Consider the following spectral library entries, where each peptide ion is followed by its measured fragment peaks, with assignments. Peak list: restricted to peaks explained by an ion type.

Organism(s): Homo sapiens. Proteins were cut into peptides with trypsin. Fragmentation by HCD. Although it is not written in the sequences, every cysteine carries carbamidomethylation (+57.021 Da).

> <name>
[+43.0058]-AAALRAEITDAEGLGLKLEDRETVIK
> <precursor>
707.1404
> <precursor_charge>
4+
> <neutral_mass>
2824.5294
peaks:
129.102, 46 [y1-H2O]
130.086, 21 [y1-NH3]
143.082, 9 [int AA]
147.113, 38 [y1]
186.087, 40 [b2]
201.087, 10 [int AE]
217.082, 19 [int TD]
228.134, 9 [int GLG]
257.124, 24 [b3]
260.197, 28 [y2]
363.698, 9 [b7 2+]
430.745, 12 [y7 2+]
524.310, 12 [y14 3+]
615.856, 17 [y10 2+]
672.399, 11 [y11 2+]
700.909, 56 [y12 2+]
709.362, 10 [b7-NH3]
726.389, 100 [b7]
745.456, 14 [y6]
757.452, 13 [y13 2+]
757.952, 15 [y13 2+ iso1]
785.962, 82 [y14 2+]
839.473, 58 [b8]
850.484, 42 [y15 2+]
857.144, 14 [y23 3+]
860.483, 10 [y7]
877.489, 33 [y16-NH3 2+]
880.824, 29 [y24 3+]
886.001, 39 [y16 2+]
904.502, 36 [y25 3+]
940.522, 12 [b9]
943.515, 41 [y17 2+]
989.527, 16 [y8]
994.039, 27 [y18 2+]
1055.548, 45 [b10]
1084.597, 10 [y9-H2O]
1102.610, 30 [y9]
1126.587, 15 [b11]
1141.620, 10 [y21-H2O 2+]
1230.705, 18 [y10]
1400.811, 11 [y12]
END
Match confidence: firm

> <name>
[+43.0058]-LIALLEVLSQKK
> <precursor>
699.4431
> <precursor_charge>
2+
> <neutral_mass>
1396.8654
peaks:
129.102, 34 [a1]
147.112, 5 [y1]
157.097, 33 [b1]
157.133, 6 [int IA-CO]
185.128, 9 [int IA]
199.180, 11 [int LL-CO]
201.123, 2 [int LS]
215.139, 2 [int LE-CO]
216.097, 5 [int SQ]
227.175, 9 [int LL]
229.117, 2 [int EV]
242.186, 8 [a2]
243.133, 6 [int LE]
257.161, 2 [int QK]
257.197, 3 [y2-H2O]
270.181, 86 [b2]
275.207, 10 [y2]
298.212, 18 [int IAL]
324.190, 4 [int LEV-H2O]
341.218, 100 [b3]
342.202, 8 [int LEV]
344.193, 5 [int SQK]
356.217, 5 [int LLE]
385.255, 6 [y3-H2O]
386.238, 6 [y3-NH3]
403.266, 9 [y3]
411.296, 3 [int IALL]
427.254, 8 [int ALLE]
428.249, 2 [int VLSQ]
454.301, 29 [b4]
455.283, 5 [int LLEV]
457.275, 4 [int LSQK]
472.791, 5 [y8 2+]
473.271, 2 [y4-NH3]
490.297, 29 [y4]
529.332, 3 [y9 2+]
564.850, 6 [y10 2+]
567.385, 7 [b5]
603.381, 25 [y5]
621.394, 3 [y11 2+]
696.427, 4 [b6]
702.450, 25 [y6]
813.482, 5 [y7-H2O]
814.466, 2 [y7-NH3]
831.492, 46 [y7]
944.575, 54 [y8]
1057.659, 36 [y9]
1110.684, 3 [y10-H2O]
1128.697, 44 [y10]
1241.777, 6 [y11]
END
Match confidence: firm

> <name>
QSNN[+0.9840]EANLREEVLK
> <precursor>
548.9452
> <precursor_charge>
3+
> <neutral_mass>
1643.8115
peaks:
101.072, 27 [a1]
102.055, 30 [E immonium]
129.103, 77 [y1-H2O]
130.087, 70 [y1-NH3]
147.113, 100 [y1]
188.103, 9 [a2]
198.087, 12 [b2-H2O]
199.072, 35 [b2-NH3]
201.123, 18 [int EV-CO]
216.098, 12 [b2]
229.119, 9 [int EV]
260.197, 30 [y2]
313.115, 10 [b3-NH3]
427.158, 20 [b4-H2O]
500.794, 12 [y8 2+]
536.312, 58 [y9 2+]
542.942, 75 [precursor-H2O 3+]
591.828, 16 [y10-H2O 2+]
600.834, 100 [y10 2+]
634.779, 39 [b11-H2O 2+]
658.347, 62 [y11 2+]
684.313, 25 [b12-H2O 2+]
715.369, 22 [y12 2+]
740.857, 18 [b13-H2O 2+]
758.887, 16 [y13 2+]
END
Match confidence: good

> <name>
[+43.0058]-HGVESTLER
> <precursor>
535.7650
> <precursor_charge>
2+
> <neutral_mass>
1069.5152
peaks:
129.102, 24 [int GV-CO]
153.077, 27 [a1]
157.097, 3 [int GV]
158.092, 19 [y1-NH3]
175.119, 30 [y1]
181.072, 16 [b1]
238.093, 13 [b2]
287.135, 7 [y2-NH3]
304.161, 5 [y2]
400.219, 4 [y3-NH3]
417.245, 6 [y3]
518.293, 10 [y4]
526.758, 6 [precursor-H2O 2+]
527.252, 14 [precursor-NH3 2+]
605.325, 41 [y5]
716.356, 14 [y6-H2O]
734.368, 61 [y6]
833.436, 24 [y7]
872.445, 4 [y8-H2O]
890.457, 100 [y8]
END
Match confidence: firm